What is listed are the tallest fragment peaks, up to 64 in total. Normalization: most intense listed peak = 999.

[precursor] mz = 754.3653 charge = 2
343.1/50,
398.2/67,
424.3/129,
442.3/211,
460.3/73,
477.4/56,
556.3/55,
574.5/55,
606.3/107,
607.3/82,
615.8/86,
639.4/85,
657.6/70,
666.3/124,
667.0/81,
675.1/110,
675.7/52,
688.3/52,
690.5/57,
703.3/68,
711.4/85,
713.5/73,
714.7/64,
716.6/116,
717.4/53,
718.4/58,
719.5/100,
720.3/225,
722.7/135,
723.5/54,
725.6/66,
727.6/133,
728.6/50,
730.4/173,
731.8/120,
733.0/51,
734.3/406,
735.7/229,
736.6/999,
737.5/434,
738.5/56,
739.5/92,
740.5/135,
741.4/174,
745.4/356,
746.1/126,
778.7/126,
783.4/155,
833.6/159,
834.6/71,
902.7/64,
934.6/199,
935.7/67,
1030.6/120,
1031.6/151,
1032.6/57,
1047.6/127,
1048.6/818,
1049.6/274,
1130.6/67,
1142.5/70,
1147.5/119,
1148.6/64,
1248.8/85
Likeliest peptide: TGTTVNTVQEQ(+0.98)GSGK (0.90)
PTMs: deamidation on Q11; Monoisotopic mass: 1506.7162 Da; Bonds covered: 8 of 14; Protein match: Listeria/Bacterioides repeat-containing protein (SAMN02745229_03511, A0A1M6DFM6); Protein positions: 854-868; Protein's organism: Butyrivibrio fibrisolvens; Observed mass: 1506.716 Da; Order not fixed by the main ion series: T1-T3, Q11-K15
Peak labels:
- b4-H2O, 343.1
- b5-H2O, 442.3
- y5, 477.4
- b6-H2O, 556.3
- y6, 606.3
- y7-NH3, 717.4
- y7, 734.3
- precursor-H2O++, 745.4
- y8, 833.6
- y8 iso1, 834.6
- b9, 902.7
- y9, 934.6
- y9 iso1, 935.7
- y10-H2O, 1030.6
- b10, 1031.6
- b10 iso1, 1032.6
- y10, 1048.6
- y10 iso1, 1049.6
- y11-NH3, 1130.6
- b11-H2O, 1142.5
- y11, 1147.5
- y11 iso1, 1148.6
- y12, 1248.8

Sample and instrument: Digestion: trypsin. Fragmentation was carried out by CID. Fragment masses are of low resolution, good to about 0.5 m/z.